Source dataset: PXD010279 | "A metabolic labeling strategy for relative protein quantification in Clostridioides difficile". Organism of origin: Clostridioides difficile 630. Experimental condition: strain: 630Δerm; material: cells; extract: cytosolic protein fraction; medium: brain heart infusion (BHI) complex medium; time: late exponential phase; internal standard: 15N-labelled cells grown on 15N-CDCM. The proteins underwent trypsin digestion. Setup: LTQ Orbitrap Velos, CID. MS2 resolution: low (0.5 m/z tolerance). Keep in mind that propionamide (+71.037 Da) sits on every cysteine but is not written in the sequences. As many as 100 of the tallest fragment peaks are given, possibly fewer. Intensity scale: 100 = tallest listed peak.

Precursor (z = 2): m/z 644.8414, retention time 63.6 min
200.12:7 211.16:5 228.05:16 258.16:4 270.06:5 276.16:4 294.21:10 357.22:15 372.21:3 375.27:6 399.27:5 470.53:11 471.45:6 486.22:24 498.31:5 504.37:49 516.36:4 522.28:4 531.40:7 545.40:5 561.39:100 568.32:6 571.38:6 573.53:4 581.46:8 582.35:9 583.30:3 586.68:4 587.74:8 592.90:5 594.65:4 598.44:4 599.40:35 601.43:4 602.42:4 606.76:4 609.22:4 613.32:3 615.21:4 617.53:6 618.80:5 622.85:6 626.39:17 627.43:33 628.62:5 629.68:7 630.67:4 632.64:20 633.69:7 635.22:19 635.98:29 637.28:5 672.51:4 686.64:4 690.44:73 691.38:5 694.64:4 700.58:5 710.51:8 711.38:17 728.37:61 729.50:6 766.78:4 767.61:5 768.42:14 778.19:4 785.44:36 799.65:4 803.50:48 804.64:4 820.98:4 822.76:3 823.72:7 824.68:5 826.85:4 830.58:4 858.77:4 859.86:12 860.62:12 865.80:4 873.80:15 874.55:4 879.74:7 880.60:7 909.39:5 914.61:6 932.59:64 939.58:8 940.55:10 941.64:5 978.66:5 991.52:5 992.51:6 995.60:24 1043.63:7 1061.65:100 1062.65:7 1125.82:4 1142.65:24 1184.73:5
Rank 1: NLEELEGPIFK (99%)
Mods: none
Elemental formula: C59H93N13O19
Monoisotopic mass: 1287.6711 Da
Bonds covered: 9 of 10
Taxon: Clostridioides difficile
Observed mass: 1287.668 Da
Stretches of unproven order: P8-I9
Assigned peaks: 200.12 (a2); 211.16 (b2-NH3); 228.05 (b2); 294.21 (y2); 357.22 (b3); 486.22 (b4); 504.37 (y4); 561.39 (y5); 571.38 (a5); 581.46 (b5-H2O); 582.35 (b5-NH3); 583.30 (b5-NH3 isotope); 587.74 (y10++); 599.40 (b5); 635.98 (prec-H2O++); 672.51 (y6-H2O); 690.44 (y6); 691.38 (y6 isotope); 711.38 (b6-NH3); 728.37 (b6); 729.50 (b6 isotope); 768.42 (b7-NH3); 785.44 (b7); 803.50 (y7); 804.64 (y7 isotope); 914.61 (y8-H2O); 932.59 (y8); 995.60 (b9); 1043.63 (y9-H2O); 1061.65 (y9); 1062.65 (y9 isotope); 1142.65 (b10)